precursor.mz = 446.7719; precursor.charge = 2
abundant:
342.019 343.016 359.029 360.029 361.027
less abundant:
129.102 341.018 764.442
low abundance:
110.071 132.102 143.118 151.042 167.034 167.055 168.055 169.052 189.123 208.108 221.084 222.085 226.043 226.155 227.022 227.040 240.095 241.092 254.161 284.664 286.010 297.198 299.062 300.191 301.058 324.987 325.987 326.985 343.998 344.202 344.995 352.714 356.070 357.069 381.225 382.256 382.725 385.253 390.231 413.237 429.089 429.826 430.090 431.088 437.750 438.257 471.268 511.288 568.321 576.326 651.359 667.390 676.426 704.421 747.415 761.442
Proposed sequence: KPRPPQGL
How sure: probable
Runners-up: n/a
Formula: C40H69N13O10; Monoisotopic mass: 891.5290 Da; Cleavages seen: 5 of 7; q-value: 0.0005; From protein: Mannosyl-oligosaccharide glucosidase (MOGS, Q13724); Residues: 665-672; Organism: Homo sapiens; Neutral mass: 891.529 Da
Fragment ions:
132.10,y1 +L
189.12,y2 +G
511.29,y5 +PPQ
667.39,y6 +R
764.44,y7 +P
382.73,y7^2
226.16,b2 +KP
382.26,b3 +R
704.42,b6 +PPQ
352.71,b6^2
761.44,b7 +G
381.23,b7^2
747.42,y7-17
344.20,b6-17^2
676.43,a6
438.26,p-17^2

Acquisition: organism=Homo sapiens. Experimental condition: clinical group: metastatic ovarian cancer; extract: HLA class I immunopeptidome. No protease digestion was performed before the peptides were measured. Acquisition details: instrument Orbitrap Eclipse, fragmentation HCD.